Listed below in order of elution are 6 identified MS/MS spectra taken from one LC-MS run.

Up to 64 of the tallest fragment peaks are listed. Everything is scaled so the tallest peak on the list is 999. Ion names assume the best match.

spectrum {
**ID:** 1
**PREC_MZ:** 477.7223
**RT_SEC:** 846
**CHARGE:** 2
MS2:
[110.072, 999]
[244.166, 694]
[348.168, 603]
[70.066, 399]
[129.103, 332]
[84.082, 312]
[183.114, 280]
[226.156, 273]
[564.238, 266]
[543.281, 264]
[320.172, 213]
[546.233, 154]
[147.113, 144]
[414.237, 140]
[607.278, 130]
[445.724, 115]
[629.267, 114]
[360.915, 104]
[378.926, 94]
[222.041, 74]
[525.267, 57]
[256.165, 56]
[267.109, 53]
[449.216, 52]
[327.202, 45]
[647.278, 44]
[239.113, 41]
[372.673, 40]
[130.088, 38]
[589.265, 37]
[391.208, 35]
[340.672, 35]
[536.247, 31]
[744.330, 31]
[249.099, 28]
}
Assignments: imm. P at 70.066 | imm. K-NH3 at 84.082 | imm. H at 110.072 | y1-H2O at 129.103 | y1-NH3 at 130.088 | y1 at 147.113 | a2 at 183.114 | y2-H2O at 226.156 | int(HE-CO) at 239.113 | y2 at 244.166 | int(HE-H2O) at 249.099 | int(HE) at 267.109 | a3 at 320.172 | y3-CH4SO at 327.202 | y6-CH4SO 2+ at 340.672 | b3 at 348.168 | y6 2+ at 372.673 | y4-CH4SO at 414.237 | prec-CH4SO 2+ at 445.724 | a5 at 536.247 | y5-CH4SO at 543.281 | b5-H2O at 546.233 | b5 at 564.238 | y5-H2O at 589.265 | y5 at 607.278 | b6-CH4SO at 647.278 | y6 at 744.330
Peptide candidates:
#1 [Gln->pyro-Glu]-QVHESM[Oxidation]PK	0.99
Error: +2.5 ppm

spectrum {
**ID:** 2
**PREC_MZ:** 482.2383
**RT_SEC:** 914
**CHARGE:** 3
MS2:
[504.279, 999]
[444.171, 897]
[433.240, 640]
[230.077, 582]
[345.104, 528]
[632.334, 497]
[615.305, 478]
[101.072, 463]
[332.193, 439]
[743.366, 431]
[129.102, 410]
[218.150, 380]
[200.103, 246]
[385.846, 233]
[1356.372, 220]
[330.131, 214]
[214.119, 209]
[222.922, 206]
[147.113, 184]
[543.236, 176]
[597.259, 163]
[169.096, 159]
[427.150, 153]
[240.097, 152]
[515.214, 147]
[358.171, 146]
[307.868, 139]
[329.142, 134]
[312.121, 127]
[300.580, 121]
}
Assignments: imm. Q at 101.072 | y1-H2O at 129.102 | y1 at 147.113 | int(AQ) at 200.103 | b2 at 214.119 | y2 at 218.150 | int(ND) at 230.077 | b3-NH3 at 312.121 | b3 at 329.142 | int(DDV) at 330.131 | y3 at 332.193 | int(NDD) at 345.104 | int(ATNA) at 358.171 | b4-NH3 at 427.150 | y4 at 433.240 | b4 at 444.171 | y5 at 504.279 | b5 at 543.236 | b6-NH3 at 597.259 | y6-NH3 at 615.305 | y6 at 632.334 | y7-NH3 at 743.366
Peptide candidates:
#1 VNDDVAAQQATNAK	0.99
Error: -1.6 ppm

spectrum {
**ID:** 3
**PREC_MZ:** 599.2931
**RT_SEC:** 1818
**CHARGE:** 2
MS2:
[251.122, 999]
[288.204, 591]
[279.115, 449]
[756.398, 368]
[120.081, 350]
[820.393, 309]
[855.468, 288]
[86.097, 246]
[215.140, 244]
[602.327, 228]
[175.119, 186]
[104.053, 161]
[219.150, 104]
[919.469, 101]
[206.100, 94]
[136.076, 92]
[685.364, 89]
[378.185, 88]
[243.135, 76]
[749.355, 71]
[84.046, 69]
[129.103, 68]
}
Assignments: imm. Q-NH3 at 84.046 | imm. L/I at 86.097 | imm. M at 104.053 | imm. F at 120.081 | y1 at 175.119 | a2 at 251.122 | b2 at 279.115 | y2 at 288.204 | b3 at 378.185 | y5 at 602.327 | y6-CH4SO at 685.364 | y6 at 749.355 | y7-CH4SO at 756.398 | y7 at 820.393 | y8-CH4SO at 855.468 | y8 at 919.469
Peptide candidates:
#1 MFVAM[Oxidation]AQDIR	0.99
Error: +2.9 ppm

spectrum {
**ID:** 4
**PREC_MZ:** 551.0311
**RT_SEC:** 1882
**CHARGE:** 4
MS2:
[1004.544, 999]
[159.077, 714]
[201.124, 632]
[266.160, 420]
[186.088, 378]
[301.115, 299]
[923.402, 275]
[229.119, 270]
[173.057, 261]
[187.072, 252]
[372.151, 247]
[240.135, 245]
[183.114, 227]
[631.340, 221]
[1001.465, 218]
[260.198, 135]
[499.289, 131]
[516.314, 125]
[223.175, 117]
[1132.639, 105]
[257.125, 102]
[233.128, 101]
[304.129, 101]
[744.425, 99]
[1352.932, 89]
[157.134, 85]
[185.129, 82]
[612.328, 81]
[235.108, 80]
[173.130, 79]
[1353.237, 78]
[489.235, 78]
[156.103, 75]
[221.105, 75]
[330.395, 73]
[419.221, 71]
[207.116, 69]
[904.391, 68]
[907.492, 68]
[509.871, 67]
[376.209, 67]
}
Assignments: b2 at 173.057 | int(ANA) at 257.125 | y2 at 260.198 | int(DAN) at 301.115 | int(DQQ) at 372.151 | int(PYLD) at 489.235 | y4-NH3 at 499.289 | y4 at 516.314 | y5 at 631.340 | y6 at 744.425 | y7 at 907.492 | y8 at 1004.544 | y9 at 1132.639
Peptide candidates:
#1 GDIDANAFQHKPYLDQQIK	0.90
Error: +1.8 ppm

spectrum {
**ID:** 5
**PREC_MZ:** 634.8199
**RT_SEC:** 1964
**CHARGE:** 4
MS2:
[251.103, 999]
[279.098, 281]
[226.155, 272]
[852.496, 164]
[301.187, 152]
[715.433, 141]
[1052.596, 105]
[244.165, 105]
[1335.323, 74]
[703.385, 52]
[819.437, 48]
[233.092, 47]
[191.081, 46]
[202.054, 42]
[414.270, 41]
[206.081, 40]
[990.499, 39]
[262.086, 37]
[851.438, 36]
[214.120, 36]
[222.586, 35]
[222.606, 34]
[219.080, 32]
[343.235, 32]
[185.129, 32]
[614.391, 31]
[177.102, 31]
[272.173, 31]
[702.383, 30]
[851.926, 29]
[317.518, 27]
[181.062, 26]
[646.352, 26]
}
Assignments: int(IA) at 185.129 | int(AM[Oxidation]) at 219.080 | y2-H2O at 226.155 | y2 at 244.165 | a2 at 251.103 | int(NM[Oxidation]) at 262.086 | b2 at 279.098 | y3 at 301.187 | y4 at 414.270 | y6 at 614.391 | y7 at 715.433 | y15-CH4SO 2+ at 819.437 | y15 2+ at 851.438 | y8 at 852.496 | y10 at 1052.596
Peptide candidates:
#1 DYIAM[Oxidation]PKPNM[Oxidation]YQSLHTTVIGPK	0.90
Error: +0.1 ppm

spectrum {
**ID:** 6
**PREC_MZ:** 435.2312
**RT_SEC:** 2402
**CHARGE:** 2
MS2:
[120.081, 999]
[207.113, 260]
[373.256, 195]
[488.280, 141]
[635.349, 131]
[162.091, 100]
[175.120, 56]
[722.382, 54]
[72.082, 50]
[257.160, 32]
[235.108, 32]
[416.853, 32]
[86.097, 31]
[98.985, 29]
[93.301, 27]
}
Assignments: imm. V at 72.082 | imm. F at 120.081 | y1 at 175.120 | a2 at 207.113 | b2 at 235.108 | y2-NH3 at 257.160 | y3 at 373.256 | y4 at 488.280 | y5 at 635.349 | y6 at 722.382
Peptide candidates:
#1 FSFDVVR	0.99
Error: +4.1 ppm

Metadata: Protein cleavage by trypsin. For these spectra the fragmentation method was HCD.